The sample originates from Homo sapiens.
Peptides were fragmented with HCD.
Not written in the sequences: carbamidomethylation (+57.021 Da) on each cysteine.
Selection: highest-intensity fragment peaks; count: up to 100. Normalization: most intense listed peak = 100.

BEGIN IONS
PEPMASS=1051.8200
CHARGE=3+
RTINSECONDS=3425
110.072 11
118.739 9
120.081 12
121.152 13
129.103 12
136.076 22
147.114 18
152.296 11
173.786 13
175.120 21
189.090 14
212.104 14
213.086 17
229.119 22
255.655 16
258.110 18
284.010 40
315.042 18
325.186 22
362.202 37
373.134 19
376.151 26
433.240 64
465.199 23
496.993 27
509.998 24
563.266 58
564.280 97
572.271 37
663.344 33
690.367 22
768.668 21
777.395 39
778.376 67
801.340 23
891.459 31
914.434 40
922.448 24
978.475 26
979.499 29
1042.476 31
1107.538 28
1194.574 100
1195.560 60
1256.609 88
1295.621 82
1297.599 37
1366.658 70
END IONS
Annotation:
* 147.114 = y1
* 362.202 = y3
* 433.240 = y4
* 564.280 = y5
* 663.344 = y6
* 778.376 = y7
* 891.459 = y8
* 978.475 = y9
* 1107.538 = y10
* 1194.574 = y11
* 1295.621 = y12
* 1366.658 = y13
* 801.340 = b7
* 914.434 = b8
* 1042.476 = b9
* 572.271 = b10 2+
* 1256.609 = b11
* 129.103 = y1-H2O
* 563.266 = b10-H2O 2+
* 229.119 = LD internal
Proposed sequence: RPSESDELQTIQ(+0.98)EDSAATSESLDVMASQK
ID confidence: likely
Not ruled out: RPSESDELQTIQEDSAATSESLDVMASQK picked at isotope +1 - long shot
The 1 Da shift has two readings: isotope or deamidation.
Source protein: Myelin basic protein (MBP, P02686)
Organism: Homo sapiens
Neutral mass: 3152.438 Da